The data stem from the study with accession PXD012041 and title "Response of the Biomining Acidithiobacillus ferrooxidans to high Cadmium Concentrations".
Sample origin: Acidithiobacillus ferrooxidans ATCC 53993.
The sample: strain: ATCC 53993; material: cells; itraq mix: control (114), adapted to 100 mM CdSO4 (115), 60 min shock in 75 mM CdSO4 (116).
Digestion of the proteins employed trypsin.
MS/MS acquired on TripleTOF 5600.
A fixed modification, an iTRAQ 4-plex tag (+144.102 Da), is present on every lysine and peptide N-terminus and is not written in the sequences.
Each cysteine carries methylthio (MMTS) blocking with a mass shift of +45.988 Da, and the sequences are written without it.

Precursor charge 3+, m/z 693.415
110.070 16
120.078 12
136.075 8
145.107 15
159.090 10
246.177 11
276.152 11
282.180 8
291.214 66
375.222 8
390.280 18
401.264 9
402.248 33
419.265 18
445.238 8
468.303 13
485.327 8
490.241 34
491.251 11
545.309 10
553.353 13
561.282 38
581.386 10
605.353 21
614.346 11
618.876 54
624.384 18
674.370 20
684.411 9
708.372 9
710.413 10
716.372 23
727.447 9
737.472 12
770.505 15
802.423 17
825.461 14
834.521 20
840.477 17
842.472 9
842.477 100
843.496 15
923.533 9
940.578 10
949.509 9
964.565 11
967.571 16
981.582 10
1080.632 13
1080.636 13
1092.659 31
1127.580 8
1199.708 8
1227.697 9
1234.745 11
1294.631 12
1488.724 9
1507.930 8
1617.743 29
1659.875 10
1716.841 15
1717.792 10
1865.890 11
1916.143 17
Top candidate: ALRLEDVRFPLAYVK
Reliability: 50%
Alternative assignments: ALRLEDVRFPIAYVK (50%)
Measured neutral mass: 2077.223 Da
Assigned peaks (top candidate): 120.078 = immonium F | 136.075 = immonium Y | 145.107 = tag ion | 282.180 = PLA internal | 291.214 = y1 | 390.280 = y2 | 468.303 = b3-NH3 | 485.327 = b3 | 553.353 = y3 | 581.386 = b4-NH3 | 614.346 = b9-NH3++ | 618.876 = y9++ | 624.384 = y4 | 710.413 = b5-NH3 | 727.447 = b5 | 737.472 = y5 | 825.461 = b6-NH3 | 834.521 = y6 | 842.477 = b6 | 923.533 = b7-H2O | 964.565 = y7-NH3 | 981.582 = y7 | 1080.632 = b8-NH3 | 1227.697 = b9-NH3